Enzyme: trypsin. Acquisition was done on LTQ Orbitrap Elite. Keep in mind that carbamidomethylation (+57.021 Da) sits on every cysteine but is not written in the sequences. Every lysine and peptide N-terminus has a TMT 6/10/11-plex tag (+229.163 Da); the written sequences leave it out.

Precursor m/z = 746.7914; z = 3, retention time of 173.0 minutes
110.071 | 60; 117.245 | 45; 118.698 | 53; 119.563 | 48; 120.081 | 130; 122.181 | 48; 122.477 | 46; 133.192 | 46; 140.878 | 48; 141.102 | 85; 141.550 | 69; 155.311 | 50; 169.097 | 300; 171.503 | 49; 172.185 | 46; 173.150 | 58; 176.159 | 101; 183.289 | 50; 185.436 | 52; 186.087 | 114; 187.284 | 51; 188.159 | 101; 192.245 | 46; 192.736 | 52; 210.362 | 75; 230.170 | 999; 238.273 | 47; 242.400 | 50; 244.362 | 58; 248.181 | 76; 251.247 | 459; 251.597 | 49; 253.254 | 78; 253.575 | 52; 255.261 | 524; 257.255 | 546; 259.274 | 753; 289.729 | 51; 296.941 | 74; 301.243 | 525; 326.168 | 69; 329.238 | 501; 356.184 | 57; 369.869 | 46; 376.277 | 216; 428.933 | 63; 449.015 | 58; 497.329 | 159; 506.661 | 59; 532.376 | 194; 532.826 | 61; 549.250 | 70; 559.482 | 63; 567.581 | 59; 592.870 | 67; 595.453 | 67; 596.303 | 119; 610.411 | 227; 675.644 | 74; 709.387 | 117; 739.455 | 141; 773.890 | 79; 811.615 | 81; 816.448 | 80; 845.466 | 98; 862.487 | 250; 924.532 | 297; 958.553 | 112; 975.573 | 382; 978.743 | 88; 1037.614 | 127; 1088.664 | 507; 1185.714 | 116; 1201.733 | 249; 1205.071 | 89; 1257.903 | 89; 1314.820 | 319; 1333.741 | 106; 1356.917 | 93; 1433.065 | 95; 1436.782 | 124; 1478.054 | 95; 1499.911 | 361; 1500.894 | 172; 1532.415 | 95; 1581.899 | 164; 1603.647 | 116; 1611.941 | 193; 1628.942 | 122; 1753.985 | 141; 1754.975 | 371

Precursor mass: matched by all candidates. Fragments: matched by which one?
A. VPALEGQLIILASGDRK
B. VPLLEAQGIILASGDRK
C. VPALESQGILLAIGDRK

(A)

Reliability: near certain
Fragment annotation: 230.170 = tag ion, 301.243 = a_1, 329.238 = b_1, 376.277 = y_1, 497.329 = b_3, 532.376 = y_2, 592.870 = y_9-NH3++, 596.303 = internal PALEGQ, 610.411 = b_4, 739.455 = b_5, 845.466 = y_6-NH3, 862.487 = y_6, 924.532 = b_7, 958.553 = y_7-NH3, 975.573 = y_7, 1037.614 = b_8, 1088.664 = y_8, 1201.733 = y_9, 1314.820 = y_10, 1499.911 = y_12, 1611.941 = y_13-NH3, 1628.942 = y_13